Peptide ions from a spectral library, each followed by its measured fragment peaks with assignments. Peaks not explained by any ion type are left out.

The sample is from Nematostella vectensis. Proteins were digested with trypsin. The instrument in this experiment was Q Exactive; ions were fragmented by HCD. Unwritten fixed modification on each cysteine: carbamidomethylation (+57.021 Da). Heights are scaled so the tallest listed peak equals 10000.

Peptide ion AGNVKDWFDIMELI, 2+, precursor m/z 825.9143
	(1033.470 10000) "b9"
	(1146.553 7139) "b10"
	(159.092 5410) "W immonium"
	(120.081 4700) "F immonium"
	(261.090 4534) "int ME"
	(245.186 4250) "y2"
	(517.242 3440) "b9 2+"
	(374.173 2291) "int IME"
	(1406.634 1954) "b12"
	(342.177 1934) "b4"
	(573.783 1785) "b10 2+"
	(314.182 1713) "a4"
	(132.102 1637) "y1"
	(243.109 953) "b3"
	(1277.590 952) "b11"
	(229.118 869) "int DI"
	(201.123 866) "int DI-CO"
	(215.139 738) "int EL-CO"
	(243.133 682) "int EL"
	(302.114 679) "int DW"
	(771.384 649) "b7"
	(918.454 645) "b8"
	(585.300 623) "b6"
Confidence: 0.99

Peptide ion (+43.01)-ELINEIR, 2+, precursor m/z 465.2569
	(86.097 10000) "L/I immonium"
	(173.056 7300) "b1"
	(531.288 4138) "y4"
	(102.055 2957) "E immonium"
	(145.061 2666) "a1"
	(644.372 2413) "y5"
	(286.139 1958) "b2"
	(288.203 1484) "y2"
	(175.119 1394) "y1"
	(757.456 1362) "y6"
	(199.180 1278) "int LI-CO"
	(84.045 882) "E-H2O immonium"
	(215.139 638) "int EI-CO"
	(417.244 510) "y3"
	(258.145 493) "a2"
	(357.177 460) "int INE"
	(227.175 433) "int LI"
	(514.265 380) "y4-NH3"
	(243.134 338) "int EI"
	(244.093 263) "int NE"
	(322.690 238) "y5 2+"
	(314.173 226) "y5-NH3 2+"
	(225.123 112) "int EI-H2O"
	(87.056 105) "N immonium"
	(271.175 103) "y2-NH3"
Confidence: 0.90